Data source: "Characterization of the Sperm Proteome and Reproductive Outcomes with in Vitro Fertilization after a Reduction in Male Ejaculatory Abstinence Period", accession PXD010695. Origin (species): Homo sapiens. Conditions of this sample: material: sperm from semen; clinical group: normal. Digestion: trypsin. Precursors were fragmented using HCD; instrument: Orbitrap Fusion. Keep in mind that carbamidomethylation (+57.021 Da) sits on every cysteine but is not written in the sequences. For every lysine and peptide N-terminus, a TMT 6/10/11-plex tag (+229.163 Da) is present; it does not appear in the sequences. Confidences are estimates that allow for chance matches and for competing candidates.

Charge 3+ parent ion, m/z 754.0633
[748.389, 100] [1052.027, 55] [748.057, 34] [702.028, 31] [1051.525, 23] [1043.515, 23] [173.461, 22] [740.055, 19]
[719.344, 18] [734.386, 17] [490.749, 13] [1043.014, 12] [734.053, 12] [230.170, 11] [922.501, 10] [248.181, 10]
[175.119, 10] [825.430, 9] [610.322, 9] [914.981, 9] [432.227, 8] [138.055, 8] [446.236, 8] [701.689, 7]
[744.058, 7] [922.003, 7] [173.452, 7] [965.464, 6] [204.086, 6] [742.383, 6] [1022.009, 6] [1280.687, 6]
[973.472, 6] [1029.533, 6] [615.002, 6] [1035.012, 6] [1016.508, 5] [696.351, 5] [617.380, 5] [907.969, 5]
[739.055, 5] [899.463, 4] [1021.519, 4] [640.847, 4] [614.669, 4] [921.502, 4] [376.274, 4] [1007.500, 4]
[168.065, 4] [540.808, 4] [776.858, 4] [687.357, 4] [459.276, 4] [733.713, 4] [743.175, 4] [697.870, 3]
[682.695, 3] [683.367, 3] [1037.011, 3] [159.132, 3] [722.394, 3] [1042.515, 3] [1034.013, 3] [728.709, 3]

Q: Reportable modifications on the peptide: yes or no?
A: The answer is no.

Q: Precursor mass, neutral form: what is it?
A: Neutral mass: 2259.168 Da; formula: (m/z − 1.00728) × 3.

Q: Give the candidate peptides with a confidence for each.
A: SDKQYAENYTRPSSR (99%)

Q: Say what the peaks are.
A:
175.119: y1
230.170: whole tag
432.227: b2
446.236: y4
459.276: b4++
490.749: y8++
540.808: b5++
610.322: y13+++
640.847: b7++
697.870: b8++
748.057: prec-H2O+++
748.389: prec-NH3+++
899.463: b11-NH3++
907.969: b11++
914.981: y13++
1035.012: b14-NH3++
1280.687: b7